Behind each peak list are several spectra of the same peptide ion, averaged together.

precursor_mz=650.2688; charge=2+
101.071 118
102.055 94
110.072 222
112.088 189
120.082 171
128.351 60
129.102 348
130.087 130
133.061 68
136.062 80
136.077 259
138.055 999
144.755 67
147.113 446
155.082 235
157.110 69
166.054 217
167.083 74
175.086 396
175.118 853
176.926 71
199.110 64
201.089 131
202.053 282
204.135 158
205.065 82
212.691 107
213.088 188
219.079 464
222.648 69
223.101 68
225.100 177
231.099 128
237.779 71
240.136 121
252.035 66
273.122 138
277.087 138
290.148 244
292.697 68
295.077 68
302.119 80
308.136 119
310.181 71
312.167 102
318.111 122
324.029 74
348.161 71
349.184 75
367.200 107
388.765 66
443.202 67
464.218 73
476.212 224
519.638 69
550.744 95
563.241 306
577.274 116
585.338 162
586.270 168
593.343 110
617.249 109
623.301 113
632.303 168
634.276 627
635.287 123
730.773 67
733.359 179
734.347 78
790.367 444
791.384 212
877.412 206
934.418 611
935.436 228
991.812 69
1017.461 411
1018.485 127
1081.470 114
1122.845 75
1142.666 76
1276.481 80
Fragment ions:
ion	m/z
y1 +R	175.118
y2 +D	290.148
y4 +GE	476.212
y5 +S	563.241
y6 +A	634.276
y7 +V	733.359
y8 +G	790.367
y9 +S	877.412
y10 +G	934.418
y11 +M[Oxidation]	1081.470
b2 +AM[Oxidation]	219.079
y1-H2O	157.110
y2-NH3	273.122
y6-NH3	617.249
y11-CH4SO	1017.461
b2-CH4SO	155.082
b3-CH4SO	302.119
immonium E	102.055
immonium R-NH3	112.088
y6 iso1	635.287
y8 iso1	791.384
y10 iso1	935.436
Top candidate: AM[Oxidation]M[Oxidation]GSGVASGEDR
How sure: 99%
Modified residues: oxidation on M2 and oxidation on M3 | Elemental formula: C48H82N16O22S2 | Calculated monoisotopic mass: 1298.5231 Da | Share of listed intensity explained: 43% | Order not fixed by the main ion series: A1-M2, G10-E11

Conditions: The specimen is from Escherichia coli. The peptide ions were fragmented by HCD.